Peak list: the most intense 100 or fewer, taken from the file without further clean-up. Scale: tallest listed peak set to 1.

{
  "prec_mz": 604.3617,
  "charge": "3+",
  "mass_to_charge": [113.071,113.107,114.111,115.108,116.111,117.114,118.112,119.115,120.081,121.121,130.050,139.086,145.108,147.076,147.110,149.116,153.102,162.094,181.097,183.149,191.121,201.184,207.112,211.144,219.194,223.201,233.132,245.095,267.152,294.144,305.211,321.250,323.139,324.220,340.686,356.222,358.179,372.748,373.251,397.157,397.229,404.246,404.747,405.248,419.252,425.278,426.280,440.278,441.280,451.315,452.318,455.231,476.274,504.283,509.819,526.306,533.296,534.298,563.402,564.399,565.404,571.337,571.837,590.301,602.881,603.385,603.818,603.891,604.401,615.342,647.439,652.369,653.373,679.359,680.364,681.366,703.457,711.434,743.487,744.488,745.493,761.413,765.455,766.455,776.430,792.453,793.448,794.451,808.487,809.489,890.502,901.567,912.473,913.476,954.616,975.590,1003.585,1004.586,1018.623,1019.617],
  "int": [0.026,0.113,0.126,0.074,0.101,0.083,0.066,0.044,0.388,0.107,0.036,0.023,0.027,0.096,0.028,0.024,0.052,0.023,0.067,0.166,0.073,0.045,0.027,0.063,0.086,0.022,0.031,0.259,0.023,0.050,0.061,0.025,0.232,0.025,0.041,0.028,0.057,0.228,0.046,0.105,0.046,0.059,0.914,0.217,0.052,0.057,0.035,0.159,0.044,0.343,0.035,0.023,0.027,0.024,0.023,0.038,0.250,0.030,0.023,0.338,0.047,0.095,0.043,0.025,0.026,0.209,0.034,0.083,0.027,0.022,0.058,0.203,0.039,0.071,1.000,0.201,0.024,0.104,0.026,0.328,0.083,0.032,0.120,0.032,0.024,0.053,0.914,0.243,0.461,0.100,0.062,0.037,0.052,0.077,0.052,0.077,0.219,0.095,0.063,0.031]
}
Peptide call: [+304.2054]-NGGFIPLPM[+15.9949]IK[+304.2054], 0.99
Mods: an iTRAQ 8-plex tag on the N-terminus, oxidation on M9 and an iTRAQ 8-plex tag on K11 | Mass error: -0.2 ppm | Measured neutral mass: 1810.063 Da | Order not shown by the fragments: none
Peak annotations:
- 451.315: y1
- 564.399: y2
- 711.434: y3
- 356.222: y3++
- 808.487: y4
- 404.747: y4++
- 1018.623: y6
- 509.819: y6++
- 419.252: b1
- 476.274: b2
- 533.296: b3
- 680.364: b4
- 793.448: b5
- 890.502: b6
- 1003.585: b7
- 647.439: y3-CH4SO
- 324.220: y3-CH4SO++
- 744.488: y4-CH4SO
- 372.748: y4-CH4SO++
- 652.369: a4
- 765.455: a5
- 975.590: a7
- 183.149: internal IP-CO
- 211.144: internal IP
- 245.095: internal PM[+15.9949]
- 358.179: internal LPM[+15.9949]
- 455.231: internal PLPM[+15.9949]
- 305.211: cleaved tag
- 113.107: tag reporter
- 114.111: tag reporter
- 115.108: tag reporter
- 116.111: tag reporter
- 117.114: tag reporter
- 118.112: tag reporter
- 119.115: tag reporter
- 121.121: tag reporter
- 373.251: y4-CH4SO++ isotope
- 405.248: y4++ isotope
- 452.318: y1 isotope
- 534.298: b3 isotope
- 565.404: y2 isotope
- 653.373: a4 isotope
- 681.366: b4 isotope
- 745.493: y4-CH4SO isotope
- 766.455: a5 isotope
- 794.451: b5 isotope
- 809.489: y4 isotope
- 1004.586: b7 isotope

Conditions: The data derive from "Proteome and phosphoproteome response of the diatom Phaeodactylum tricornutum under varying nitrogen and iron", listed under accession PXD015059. Taxonomy: Phaeodactylum tricornutum. Sample conditions: material: cells. Protease for the digest: trypsin. Measured on LTQ Orbitrap Velos.